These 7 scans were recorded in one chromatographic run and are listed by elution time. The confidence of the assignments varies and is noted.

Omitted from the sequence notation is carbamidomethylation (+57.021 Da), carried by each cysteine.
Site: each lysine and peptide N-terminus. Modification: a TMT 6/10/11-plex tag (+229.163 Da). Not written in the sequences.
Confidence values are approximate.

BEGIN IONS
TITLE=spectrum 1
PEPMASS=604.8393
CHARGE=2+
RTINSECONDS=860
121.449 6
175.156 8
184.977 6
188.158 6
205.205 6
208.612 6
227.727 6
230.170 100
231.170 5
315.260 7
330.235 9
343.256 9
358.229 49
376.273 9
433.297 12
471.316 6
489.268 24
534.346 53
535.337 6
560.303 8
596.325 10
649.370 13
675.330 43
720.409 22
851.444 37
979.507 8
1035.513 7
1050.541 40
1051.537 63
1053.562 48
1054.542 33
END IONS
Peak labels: y1 +K at 376.273 | y2 +G at 433.297 | y3 +T at 534.346 | y4 +D at 649.370 | y5 +A at 720.409 | y6 +M at 851.444 | b1 +Q at 358.229 | b2 +M at 489.268 | b3 +A at 560.303 | b4 +D at 675.330 | a1 at 330.235 | parent-NH3++ at 596.325 | whole tag at 230.170
Likeliest peptide: QMADTGK
Reliability: very strong, 99%
Modifications: only the fixed ones; Formula: C45[13C]8H91N11[15N]2O16S; Mass error: +0.3 ppm; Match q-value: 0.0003; From protein: Heterogeneous nuclear ribonucleoprotein U (HNRNPU, Q00839)

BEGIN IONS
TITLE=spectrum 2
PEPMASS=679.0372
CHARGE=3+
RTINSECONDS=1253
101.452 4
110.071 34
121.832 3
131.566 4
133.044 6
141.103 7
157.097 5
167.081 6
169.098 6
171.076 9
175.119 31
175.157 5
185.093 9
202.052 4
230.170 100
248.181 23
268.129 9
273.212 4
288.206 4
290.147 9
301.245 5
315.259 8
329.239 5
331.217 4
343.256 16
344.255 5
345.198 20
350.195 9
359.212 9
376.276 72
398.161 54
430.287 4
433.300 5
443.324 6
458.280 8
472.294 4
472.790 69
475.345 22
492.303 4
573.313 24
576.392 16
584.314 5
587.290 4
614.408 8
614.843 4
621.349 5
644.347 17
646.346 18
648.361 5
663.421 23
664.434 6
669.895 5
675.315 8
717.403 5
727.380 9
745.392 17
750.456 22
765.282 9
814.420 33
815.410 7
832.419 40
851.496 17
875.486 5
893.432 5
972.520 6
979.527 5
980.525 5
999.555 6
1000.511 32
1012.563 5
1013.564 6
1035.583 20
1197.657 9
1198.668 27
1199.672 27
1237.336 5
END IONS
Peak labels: y1 +K at 376.276 | y2 +V at 475.345 | y3 +T at 576.392 | y4 +S at 663.421 | y5 +S at 750.456 | y6 +T at 851.496 | y8 +PS at 1035.583 | b1 +E at 359.212 | b2 +V at 458.280 | b3 +D at 573.313 | b4 +A at 644.347 | b5 +T at 745.392 | b6 +S at 832.419 | b8 +PA at 1000.511 | b5-H2O at 727.380 | b6-H2O at 814.420 | a1 at 331.217 | a2 at 430.287 | a8 at 972.520 | whole tag at 230.170
Likeliest peptide: EVDATSPAPSTSSTVK
Reliability: very strong, 99%
Modifications: only the fixed ones; Formula: C81[13C]8H149N19[15N]2O32; Mass error: +0.5 ppm; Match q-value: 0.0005; From protein: Gamma-interferon-inducible protein 16 (IFI16, Q16666)

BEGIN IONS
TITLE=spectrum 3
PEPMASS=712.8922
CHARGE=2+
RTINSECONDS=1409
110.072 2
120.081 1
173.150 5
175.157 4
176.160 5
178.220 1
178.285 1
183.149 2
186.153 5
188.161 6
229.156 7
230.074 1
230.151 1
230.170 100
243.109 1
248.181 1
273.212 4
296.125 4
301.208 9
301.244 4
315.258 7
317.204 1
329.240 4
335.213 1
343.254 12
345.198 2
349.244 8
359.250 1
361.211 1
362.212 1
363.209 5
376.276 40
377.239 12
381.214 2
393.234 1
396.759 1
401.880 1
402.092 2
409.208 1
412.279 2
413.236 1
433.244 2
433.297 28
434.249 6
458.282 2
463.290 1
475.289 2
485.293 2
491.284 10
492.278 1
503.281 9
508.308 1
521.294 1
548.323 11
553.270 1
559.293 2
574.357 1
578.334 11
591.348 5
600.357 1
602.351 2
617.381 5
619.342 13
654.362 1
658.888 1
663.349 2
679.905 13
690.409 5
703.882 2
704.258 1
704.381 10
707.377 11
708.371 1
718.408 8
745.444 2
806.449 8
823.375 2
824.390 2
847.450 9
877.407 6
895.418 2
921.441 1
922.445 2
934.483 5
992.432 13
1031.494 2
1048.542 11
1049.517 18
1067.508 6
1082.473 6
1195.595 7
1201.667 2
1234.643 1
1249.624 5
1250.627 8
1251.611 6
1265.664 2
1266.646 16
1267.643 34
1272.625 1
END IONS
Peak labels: y1 +K at 376.276 | y3 +SD at 578.334 | y4 +E at 707.377 | y5 +V at 806.449 | y7 +NQ at 1048.542 | b1 +F at 377.239 | b2 +N at 491.284 | b3 +Q at 619.342 | b4 +V at 718.408 | b5 +E at 847.450 | b6 +S at 934.483 | b7 +D at 1049.517 | y1-NH3 at 359.250 | b7-H2O at 1031.494 | a1 at 349.244 | a2 at 463.290 | a3 at 591.348 | a4 at 690.409 | parent-H2O++ at 703.882 | parent-NH3++ at 704.381 | imm F at 120.081 | whole tag at 230.170
Likeliest peptide: FNQVESDK
Reliability: very strong, 99%
Modifications: only the fixed ones; Formula: C57[13C]8H103N13[15N]2O20; Mass error: -1.0 ppm; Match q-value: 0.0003; From protein: Polypeptide N-acetylgalactosaminyltransferase 2 (GALNT2, Q10471)

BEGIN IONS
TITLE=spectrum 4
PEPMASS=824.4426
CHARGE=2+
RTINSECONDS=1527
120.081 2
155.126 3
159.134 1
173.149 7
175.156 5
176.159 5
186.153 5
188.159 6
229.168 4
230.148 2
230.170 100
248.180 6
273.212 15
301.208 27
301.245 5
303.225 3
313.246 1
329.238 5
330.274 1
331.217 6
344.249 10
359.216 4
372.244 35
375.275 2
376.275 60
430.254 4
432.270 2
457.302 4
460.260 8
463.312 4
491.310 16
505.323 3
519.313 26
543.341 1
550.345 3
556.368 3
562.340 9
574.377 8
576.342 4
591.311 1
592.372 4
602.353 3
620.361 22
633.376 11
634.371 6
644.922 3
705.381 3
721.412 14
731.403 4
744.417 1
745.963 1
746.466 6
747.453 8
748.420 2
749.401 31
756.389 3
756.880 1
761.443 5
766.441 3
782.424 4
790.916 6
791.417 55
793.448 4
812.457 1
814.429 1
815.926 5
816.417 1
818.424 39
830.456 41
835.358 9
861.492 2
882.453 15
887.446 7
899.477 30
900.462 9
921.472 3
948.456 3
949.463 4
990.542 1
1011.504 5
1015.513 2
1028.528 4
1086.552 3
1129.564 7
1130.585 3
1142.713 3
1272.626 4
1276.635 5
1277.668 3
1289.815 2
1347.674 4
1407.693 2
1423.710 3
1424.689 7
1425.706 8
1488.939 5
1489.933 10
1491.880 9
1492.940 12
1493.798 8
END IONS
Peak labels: y1 +K at 376.275 | y2 +D at 491.310 | y5 +HDR at 899.477 | y6 +E at 1028.528 | y8 +TF at 1276.635 | y9 +A at 1347.674 | b1 +A at 301.208 | b2 +A at 372.244 | b4 +TF at 620.361 | b5 +E at 749.401 | b9 at 1272.626 | y4-H2O at 744.417 | y5-NH3 at 882.453 | y6-NH3 at 1011.504 | b4-H2O at 602.353 | b5-H2O at 731.403 | a1 at 273.212 | a2 at 344.249 | a5 at 721.412 | parent-NH3++ at 815.926 | imm F at 120.081 | whole tag at 230.170
Likeliest peptide: AATFEHDRDK
Reliability: moderate, 75%
Other candidates: AAFTEHDRDK - very weak, 20%
The peaks leave doubt about the order of one residue pair.

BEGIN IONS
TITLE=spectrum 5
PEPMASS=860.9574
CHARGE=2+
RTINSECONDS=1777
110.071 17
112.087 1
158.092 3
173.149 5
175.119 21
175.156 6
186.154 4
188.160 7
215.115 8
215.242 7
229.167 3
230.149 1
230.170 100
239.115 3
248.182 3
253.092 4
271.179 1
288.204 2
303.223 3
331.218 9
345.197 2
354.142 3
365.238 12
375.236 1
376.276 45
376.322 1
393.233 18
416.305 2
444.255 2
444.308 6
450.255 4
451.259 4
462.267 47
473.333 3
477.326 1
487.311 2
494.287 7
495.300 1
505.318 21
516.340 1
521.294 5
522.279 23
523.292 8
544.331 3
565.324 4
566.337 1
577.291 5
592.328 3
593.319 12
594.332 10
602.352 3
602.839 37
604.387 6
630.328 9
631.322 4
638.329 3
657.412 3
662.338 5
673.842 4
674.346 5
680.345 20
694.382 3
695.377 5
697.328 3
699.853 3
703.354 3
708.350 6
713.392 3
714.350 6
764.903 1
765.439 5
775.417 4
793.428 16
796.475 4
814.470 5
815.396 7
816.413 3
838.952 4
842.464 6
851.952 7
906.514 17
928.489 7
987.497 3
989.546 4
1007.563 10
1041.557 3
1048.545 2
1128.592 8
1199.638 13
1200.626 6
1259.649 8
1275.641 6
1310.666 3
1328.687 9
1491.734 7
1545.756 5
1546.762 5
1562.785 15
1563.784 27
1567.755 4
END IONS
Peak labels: y1 +R at 175.119 | y2 +I at 288.204 | y3 +S at 375.236 | y4 +S at 462.267 | y5 +D at 577.291 | y6 +H at 714.350 | y7 +T at 815.396 | y8 +L at 928.489 | y9 +I at 1041.557 | y9++ at 521.294 | y10 +S at 1128.592 | y11 +A at 1199.638 | y12 +E at 1328.687 | b1 +Y at 393.233 | b2 +E at 522.279 | b3 +A at 593.319 | b4 +S at 680.345 | b5 +I at 793.428 | b6 +L at 906.514 | b7 +T at 1007.563 | b9 +HD at 1259.649 | b9++ at 630.328 | b10++ +S at 673.842 | y1-NH3 at 158.092 | y2-NH3 at 271.179 | y4-H2O at 444.255 | y6-NH3 at 697.328 | y12-H2O at 1310.666 | b4-H2O at 662.338 | b5-H2O at 775.417 | b7-H2O at 989.546 | b11-H2O++ at 708.350 | b12-H2O++ at 764.903 | a1 at 365.238 | a2 at 494.287 | a3 at 565.324 | a5 at 765.439 | parent-H2O++ at 851.952 | int(TH) at 239.115 | int(HD) at 253.092 | int(THD) at 354.142 | imm H at 110.071 | imm R-NH3 at 112.087 | whole tag at 230.170 | b10++ 13C at 674.346
Likeliest peptide: YEASILTHDSSIR
Reliability: very strong, 99%
Modifications: only the fixed ones; Formula: C72[13C]4H122N19[15N]O25; Mass error: +0.5 ppm; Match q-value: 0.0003; From protein: Fibrinogen gamma chain (FGG, P02679)

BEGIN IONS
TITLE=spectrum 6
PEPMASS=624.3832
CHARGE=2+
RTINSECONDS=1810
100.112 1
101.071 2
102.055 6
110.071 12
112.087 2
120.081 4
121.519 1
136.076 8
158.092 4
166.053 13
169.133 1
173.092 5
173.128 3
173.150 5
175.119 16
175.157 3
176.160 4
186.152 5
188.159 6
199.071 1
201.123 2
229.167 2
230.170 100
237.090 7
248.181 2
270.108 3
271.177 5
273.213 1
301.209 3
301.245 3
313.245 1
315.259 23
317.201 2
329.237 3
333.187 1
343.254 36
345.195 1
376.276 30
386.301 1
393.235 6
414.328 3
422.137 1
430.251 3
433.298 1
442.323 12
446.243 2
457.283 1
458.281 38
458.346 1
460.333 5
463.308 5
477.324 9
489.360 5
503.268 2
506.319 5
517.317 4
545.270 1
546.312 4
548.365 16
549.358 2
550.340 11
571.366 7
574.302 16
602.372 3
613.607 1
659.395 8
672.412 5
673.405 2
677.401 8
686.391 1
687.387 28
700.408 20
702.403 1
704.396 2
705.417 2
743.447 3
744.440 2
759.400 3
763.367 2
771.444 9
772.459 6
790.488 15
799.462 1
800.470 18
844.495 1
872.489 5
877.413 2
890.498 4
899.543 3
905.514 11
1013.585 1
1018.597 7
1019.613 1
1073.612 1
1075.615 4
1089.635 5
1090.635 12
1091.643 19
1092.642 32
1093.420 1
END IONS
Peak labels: y1 +K at 376.276 | y2 +T at 477.324 | y3 +A at 548.365 | y4 +E at 677.401 | y5 +L at 790.488 | y6 +D at 905.514 | b1 +L at 343.254 | b2 +D at 458.281 | b3 +L at 571.366 | b4 +E at 700.408 | b5 +A at 771.444 | b6 +T at 872.489 | y4-H2O at 659.395 | a1 at 315.259 | a4 at 672.412 | a5 at 743.447 | a6 at 844.495 | imm E at 102.055 | whole tag at 230.170
Likeliest peptide: LDLEATK
Reliability: very strong, 99%
Modifications: only the fixed ones; Formula: C50[13C]8H100N10[15N]2O17; Mass error: -1.6 ppm; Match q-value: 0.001; From protein: Myocilin (MYOC, Q99972)

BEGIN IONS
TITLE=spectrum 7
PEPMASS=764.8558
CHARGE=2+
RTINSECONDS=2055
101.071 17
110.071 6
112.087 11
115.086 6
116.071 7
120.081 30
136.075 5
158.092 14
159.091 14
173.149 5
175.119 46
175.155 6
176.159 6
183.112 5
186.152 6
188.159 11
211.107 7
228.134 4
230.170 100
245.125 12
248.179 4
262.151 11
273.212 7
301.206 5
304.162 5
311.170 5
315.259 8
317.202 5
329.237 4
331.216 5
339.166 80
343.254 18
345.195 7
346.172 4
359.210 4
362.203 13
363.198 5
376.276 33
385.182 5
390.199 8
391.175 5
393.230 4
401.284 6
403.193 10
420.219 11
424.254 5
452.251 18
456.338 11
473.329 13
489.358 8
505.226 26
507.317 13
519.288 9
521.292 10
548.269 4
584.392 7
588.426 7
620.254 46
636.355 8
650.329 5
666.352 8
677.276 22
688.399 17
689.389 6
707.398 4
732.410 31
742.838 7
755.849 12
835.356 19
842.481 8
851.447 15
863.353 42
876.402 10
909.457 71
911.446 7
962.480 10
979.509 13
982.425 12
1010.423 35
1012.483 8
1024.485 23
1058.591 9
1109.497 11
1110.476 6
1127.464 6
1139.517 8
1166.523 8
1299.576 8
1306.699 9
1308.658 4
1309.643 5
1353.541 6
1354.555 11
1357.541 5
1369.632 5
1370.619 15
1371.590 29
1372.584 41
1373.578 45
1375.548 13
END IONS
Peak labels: y1 +R at 175.119 | y2 +S at 262.151 | y3 +T at 363.198 | y4 +G at 420.219 | y5 +V at 519.288 | y6 +F at 666.352 | y8 +GW at 909.457 | y9 +D at 1024.485 | y10 +D at 1139.517 | b1 +C at 390.199 | b2 +D at 505.226 | b3 +D at 620.254 | b4 +G at 677.276 | b5 +W at 863.353 | b6 +F at 1010.423 | b7 +V at 1109.497 | b8 +G at 1166.523 | y1-NH3 at 158.092 | y2-NH3 at 245.125 | y3-NH3 at 346.172 | y4-NH3 at 403.193 | a1 at 362.203 | a5 at 835.356 | a6 at 982.425 | parent-H2O++ at 755.849 | int(GWF) at 391.175 | imm R-NH3 at 112.087 | imm F at 120.081 | imm W at 159.091 | whole tag at 230.170
Likeliest peptide: CDDGWFVGTSR
Reliability: very strong, 99%
Modifications: only the fixed ones; Formula: C63[13C]4H98N17[15N]O21S; Mass error: -0.6 ppm; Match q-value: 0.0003

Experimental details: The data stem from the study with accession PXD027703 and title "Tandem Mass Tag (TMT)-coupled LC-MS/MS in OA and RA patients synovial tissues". The analysed material came from Homo sapiens. Experimental condition: run type: fraction series; material: synovial tissue; mixed groups: rheumatoid arthritis pools and osteoarthritis pools; extract: high pH reversed-phase peptide fraction. Digestion protease: trypsin. Fragmentation was carried out by HCD, with Q Exactive as the instrument.